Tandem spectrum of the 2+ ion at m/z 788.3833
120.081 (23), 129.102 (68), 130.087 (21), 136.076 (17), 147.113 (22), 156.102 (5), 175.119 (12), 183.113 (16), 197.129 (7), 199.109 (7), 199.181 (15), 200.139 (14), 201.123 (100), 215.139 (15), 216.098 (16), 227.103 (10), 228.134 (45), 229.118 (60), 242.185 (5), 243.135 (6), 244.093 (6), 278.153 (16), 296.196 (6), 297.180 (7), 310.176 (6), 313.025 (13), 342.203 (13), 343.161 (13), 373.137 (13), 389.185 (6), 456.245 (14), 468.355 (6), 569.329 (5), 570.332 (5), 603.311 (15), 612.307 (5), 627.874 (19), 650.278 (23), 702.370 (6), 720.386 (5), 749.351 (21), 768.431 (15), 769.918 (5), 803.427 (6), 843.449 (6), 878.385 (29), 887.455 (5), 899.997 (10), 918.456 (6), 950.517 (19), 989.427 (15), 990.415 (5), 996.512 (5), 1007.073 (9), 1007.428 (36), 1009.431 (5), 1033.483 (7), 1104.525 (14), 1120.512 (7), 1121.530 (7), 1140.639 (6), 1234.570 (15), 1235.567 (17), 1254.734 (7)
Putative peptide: DIINLEEVNEEMK
ID confidence: confident
Chemical formula: C66H110N16O26S | Theoretical neutral mass: 1574.7498 Da | Precursor mass error: +1.4 ppm | Matched intensity: 65% | Bond coverage: 9 of 12 | Species: Homo sapiens | Order not fixed by the main ion series: D1-I2, N9-E11
Assignments:
201.123  a2
129.102  y1-H2O
229.118  b2
228.134  int IN
1007.428  y8
878.385  y7
650.278  y5
147.113  y1
749.351  y6
130.087  y1-NH3
1235.567  y10 13C
278.153  y2
216.098  int NE-CO
215.139  int LE-CO
989.427  y8-H2O
1234.570  y10
456.245  b4
200.139  int IN-CO
342.203  b3
373.137  int NEE
343.161  int EVN
1120.512  y9
244.093  int NE
389.185  y3-H2O
243.135  int LE
569.329  b5
990.415  y8-NH3

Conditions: Species sampled: Homo sapiens. Fragmented using HCD.